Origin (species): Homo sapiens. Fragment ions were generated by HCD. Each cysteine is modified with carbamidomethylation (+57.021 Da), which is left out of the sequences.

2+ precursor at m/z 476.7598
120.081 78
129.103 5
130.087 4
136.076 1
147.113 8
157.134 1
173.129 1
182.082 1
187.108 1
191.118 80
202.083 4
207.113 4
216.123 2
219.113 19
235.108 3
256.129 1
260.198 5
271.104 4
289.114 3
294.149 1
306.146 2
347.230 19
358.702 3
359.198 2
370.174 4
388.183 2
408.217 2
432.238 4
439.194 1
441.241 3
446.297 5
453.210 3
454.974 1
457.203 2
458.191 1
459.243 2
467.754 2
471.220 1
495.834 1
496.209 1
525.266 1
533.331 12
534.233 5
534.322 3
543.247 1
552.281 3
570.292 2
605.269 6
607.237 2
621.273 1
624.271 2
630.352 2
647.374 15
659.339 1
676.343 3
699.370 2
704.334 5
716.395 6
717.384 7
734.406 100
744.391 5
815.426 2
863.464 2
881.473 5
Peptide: AFSNSVSLK 99%
Monoisotopic mass: 951.5025 Da
Backbone bonds with an ion: 8 of 8
Protein match: Uncharacterized protein C19orf44 (C19orf44, Q9H6X5)
Position in protein: 319-327
Protein's organism: Homo sapiens
Observed mass: 951.505 Da
Residues whose order the peaks leave open: none
Assigned peaks: 734.41 y7, 191.12 a2, 120.08 imm. F, 219.11 b2, 347.23 y3, 647.37 y6, 533.33 y5, 147.11 y1, 717.38 y7-NH3, 716.40 y7-H2O, 881.47 y8, 446.30 y4, 129.10 y1-H2O, 260.20 y2, 202.08 internal-SN, 432.24 y8-H2O 2+, 271.10 internal-SNS-H2O, 130.09 y1-NH3, 207.11 internal-FS-CO, 358.70 y7-H2O 2+, 235.11 internal-FS, 441.24 y8 2+, 289.11 internal-SNS, 630.35 y6-NH3, 306.15 b3, 467.75 parent-H2O 2+, 863.46 y8-H2O, 388.18 internal-SNSV, 187.11 internal-SV